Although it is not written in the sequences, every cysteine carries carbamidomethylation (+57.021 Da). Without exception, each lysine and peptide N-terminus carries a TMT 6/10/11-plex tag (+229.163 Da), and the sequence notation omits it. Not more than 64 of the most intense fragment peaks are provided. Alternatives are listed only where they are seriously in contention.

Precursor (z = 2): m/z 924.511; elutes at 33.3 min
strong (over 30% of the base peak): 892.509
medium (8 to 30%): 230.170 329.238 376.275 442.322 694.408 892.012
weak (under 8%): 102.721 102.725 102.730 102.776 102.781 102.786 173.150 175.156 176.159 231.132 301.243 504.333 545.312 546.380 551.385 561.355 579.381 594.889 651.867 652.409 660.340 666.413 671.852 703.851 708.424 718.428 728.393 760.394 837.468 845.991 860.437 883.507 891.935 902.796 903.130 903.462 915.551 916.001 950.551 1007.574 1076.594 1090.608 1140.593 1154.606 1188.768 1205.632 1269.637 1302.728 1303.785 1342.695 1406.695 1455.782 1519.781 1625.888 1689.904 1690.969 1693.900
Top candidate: VLHDM[Oxidation]GLEFGQK - confident
PTMs: oxidation on M5 | Calculated mass: 1847.0017 Da | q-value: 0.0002 | Protein: DNA-directed RNA polymerase subunit alpha (rpoA, A0A6P1ZEJ3) | Residues: 316-327 | Precursor neutral mass: 1847.007 Da | Stretches of unproven order: none
Interpreted peaks: 230.170 -> intact tag, 301.243 -> a1, 329.238 -> b1, 376.275 -> y1, 442.322 -> b2, 504.333 -> y2, 551.385 -> a3, 561.355 -> y3, 579.381 -> b3, 666.413 -> a4, 671.852 -> y10-CH4SO²⁺, 694.408 -> b4, 703.851 -> y10²⁺, 708.424 -> y4, 728.393 -> y11-CH4SO²⁺, 760.394 -> y11²⁺, 837.468 -> y5, 892.509 -> parent-CH4SO²⁺, 916.001 -> parent-NH3²⁺, 950.551 -> y6, 1007.574 -> y7, 1076.594 -> b8-CH4SO, 1090.608 -> y8-CH4SO, 1140.593 -> b8, 1154.606 -> y8, 1205.632 -> y9-CH4SO, 1269.637 -> y9, 1342.695 -> y10-CH4SO, 1406.695 -> y10, 1455.782 -> y11-CH4SO, 1519.781 -> y11

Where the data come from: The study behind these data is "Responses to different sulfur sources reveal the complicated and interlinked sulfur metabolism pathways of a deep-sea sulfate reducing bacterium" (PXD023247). The sample comes from Oceanidesulfovibrio marinus. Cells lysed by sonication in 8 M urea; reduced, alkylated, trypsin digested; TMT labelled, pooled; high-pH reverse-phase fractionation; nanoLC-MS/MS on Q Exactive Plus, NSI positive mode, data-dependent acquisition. Sample details: run type: fraction series; strain: CS1; material: cells. Enzymatic digestion was performed using trypsin. The instrument was Q Exactive Plus, and the fragmentation method was HCD.